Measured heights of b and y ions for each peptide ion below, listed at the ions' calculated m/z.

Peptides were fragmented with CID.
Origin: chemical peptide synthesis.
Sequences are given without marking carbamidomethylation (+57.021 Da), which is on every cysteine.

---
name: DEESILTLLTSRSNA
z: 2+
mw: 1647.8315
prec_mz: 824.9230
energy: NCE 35
peak_mz: [245.077, 291.130, 374.119, 447.231, 461.151, 534.263, 538.309, 574.235, 594.851, 635.311, 638.367, 679.862, 687.320, 702.888, 723.378, 748.395, 767.410, 780.399, 788.367, 861.479, 901.451, 962.527, 1014.535, 1075.611, 1115.583, 1188.695, 1202.615, 1275.727, 1358.716, 1445.748]
intensity: [45, 159, 68, 500, 45, 613, 68, 91, 45, 999, 68, 431, 295, 68, 159, 795, 159, 590, 318, 227, 318, 363, 522, 386, 386, 45, 68, 68, 772, 250]
annotation: ["b2+", "y3+", "b3+", "y4+", "b4+", "y5+", "y10++", "b5+", "y11++", "y6+", "y12++", "b12++", "b6+", "y13++", "b13++", "y7+", "y14++", "b14++", "b7+", "y8+", "b8+", "y9+", "b9+", "y10+", "b10+", "y11+", "b11+", "y12+", "b12+", "b13+"]

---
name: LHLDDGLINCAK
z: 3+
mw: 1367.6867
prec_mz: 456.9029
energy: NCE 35
peak_mz: [218.150, 246.615, 303.157, 326.158, 359.699, 364.234, 378.181, 382.701, 388.210, 439.243, 445.724, 479.261, 492.223, 496.264, 576.279, 594.288, 605.308, 611.798, 628.309, 651.310, 764.394, 877.478]
intensity: [20, 30, 799, 20, 120, 20, 70, 519, 20, 549, 20, 20, 999, 50, 60, 20, 799, 80, 10, 270, 709, 10]
annotation: ["y2+", "y4++", "y5++", "b6++", "y6++", "b3+", "y3+", "b7++", "y7++", "b8++", "y8++", "b4+", "y4+", "b9++", "b10++", "b5+", "y5+", "b11++", "y11++", "b6+", "b7+", "b8+"]

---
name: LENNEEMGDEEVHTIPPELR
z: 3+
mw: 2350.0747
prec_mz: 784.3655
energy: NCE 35
peak_mz: [243.134, 288.203, 306.179, 357.177, 471.220, 481.775, 514.298, 531.309, 595.830, 600.262, 611.351, 660.351, 717.865, 724.435, 729.305, 746.376, 763.807, 811.896, 814.331, 825.483, 860.345, 870.873, 876.417, 917.367, 940.938, 962.542, 967.925, 997.960, 1032.394, 1054.981, 1061.610, 1119.503, 1161.436, 1290.479, 1389.547, 1740.738]
intensity: [50, 90, 40, 40, 40, 40, 30, 40, 40, 140, 999, 200, 120, 90, 100, 919, 160, 609, 80, 110, 70, 180, 669, 30, 370, 40, 30, 320, 130, 899, 50, 150, 20, 30, 10, 20]
annotation: ["b2+", "y2+", "y5++", "b3+", "b4+", "y8++", "y4+", "y9++", "y10++", "b5+", "y5+", "y11++", "y12++", "y6+", "b6+", "y13++", "b13++", "y14++", "b14++", "y7+", "b7+", "b15++", "y15++", "b8+", "y16++", "y8+", "b17++", "y17++", "b9+", "y18++", "y9+", "y19++", "b10+", "b11+", "b12+", "b15+"]

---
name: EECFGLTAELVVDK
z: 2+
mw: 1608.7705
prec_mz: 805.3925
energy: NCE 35
peak_mz: [262.140, 361.208, 419.123, 460.277, 494.290, 566.192, 573.361, 596.335, 623.213, 676.350, 702.403, 736.297, 740.871, 773.440, 837.345, 874.488, 908.382, 987.572, 1037.424, 1044.594, 1150.509, 1191.662, 1249.577, 1348.645, 1351.693, 1463.672]
intensity: [70, 200, 60, 150, 10, 30, 150, 20, 50, 330, 190, 170, 50, 549, 70, 999, 40, 170, 50, 589, 70, 230, 110, 50, 60, 40]
annotation: ["y2+", "y3+", "b3+", "y4+", "y9++", "b4+", "y5+", "y11++", "b5+", "y12++", "y6+", "b6+", "y13++", "y7+", "b7+", "y8+", "b8+", "y9+", "b9+", "y10+", "b10+", "y11+", "b11+", "b12+", "y12+", "b13+"]

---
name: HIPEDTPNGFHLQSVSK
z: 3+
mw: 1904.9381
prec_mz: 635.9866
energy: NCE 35
peak_mz: [251.150, 592.273, 623.286, 657.844, 715.357, 779.878, 828.405, 884.947]
intensity: [90, 20, 10, 70, 10, 30, 999, 20]
annotation: ["b2+", "b5+", "b11++", "y12++", "y13++", "y14++", "y15++", "y16++"]